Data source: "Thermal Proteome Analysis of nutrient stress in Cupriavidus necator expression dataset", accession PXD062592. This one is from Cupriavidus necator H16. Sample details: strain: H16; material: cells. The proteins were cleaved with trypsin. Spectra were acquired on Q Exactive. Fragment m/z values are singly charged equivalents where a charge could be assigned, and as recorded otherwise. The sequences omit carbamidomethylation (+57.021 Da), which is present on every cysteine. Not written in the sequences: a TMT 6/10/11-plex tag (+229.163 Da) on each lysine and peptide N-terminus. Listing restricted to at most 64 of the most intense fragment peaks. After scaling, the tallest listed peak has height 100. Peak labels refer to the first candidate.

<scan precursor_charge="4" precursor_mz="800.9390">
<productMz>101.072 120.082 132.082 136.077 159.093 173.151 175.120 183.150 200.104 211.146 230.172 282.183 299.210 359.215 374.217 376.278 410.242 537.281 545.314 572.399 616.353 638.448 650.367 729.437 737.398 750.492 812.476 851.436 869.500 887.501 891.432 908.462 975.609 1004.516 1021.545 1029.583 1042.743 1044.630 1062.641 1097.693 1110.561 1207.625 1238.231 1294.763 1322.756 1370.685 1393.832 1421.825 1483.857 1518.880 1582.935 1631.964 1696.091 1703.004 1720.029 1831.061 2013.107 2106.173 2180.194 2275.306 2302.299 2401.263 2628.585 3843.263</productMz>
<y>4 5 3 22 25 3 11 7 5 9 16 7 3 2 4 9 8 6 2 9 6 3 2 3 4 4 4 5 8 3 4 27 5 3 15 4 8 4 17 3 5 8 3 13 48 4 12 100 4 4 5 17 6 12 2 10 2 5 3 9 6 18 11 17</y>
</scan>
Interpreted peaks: 175.120 [y1 +R]; 374.217 [y3 +AQ]; 537.281 [y4 +Y]; 650.367 [y5 +L]; 737.398 [y6 +S]; 851.436 [y7 +N]; 908.462 [y8 +G]; 1021.545 [y9 +L]; 1207.625 [y10 +W]; 1370.685 [y11 +Y]; 750.492 [b2 +KY]; 975.609 [b4 +PQ]; 1062.641 [b5 +S]; 1322.756 [b7 +PY]; 1421.825 [b8 +V]; 1518.880 [b9 +P]; 1631.964 [b10 +L]; 1703.004 [b11 +A]; 1831.061 [b12 +Q]; 2180.194 [b14 +YW]; 891.432 [y8-NH3]; 1004.516 [y9-NH3]; 1044.630 [b5-H2O]; 1294.763 [a7]; 1393.832 [a8]; 183.150 [int. PL-CO]; 200.104 [int. AQ]; 211.146 [int. PL]; 282.183 [int. PLA]; 410.242 [int. PLAQ]; 101.072 [imm. Q]; 136.077 [imm. Y]; 159.093 [imm. W]; 230.172 [intact tag]
Possible identities:
1) KYPQSPYVPLAQYWLGNSLYAQR (prob. 99%)
Modifications: only the fixed ones | Theoretical neutral mass: 3199.7224 Da | Precursor mass error: +1.4 ppm | Intensity explained: 72% | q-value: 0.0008 | Source protein: Cell division coordinator CpoB (cpoB, Q0K7W7) | Residues: 160-182 | Protein's organism: Cupriavidus necator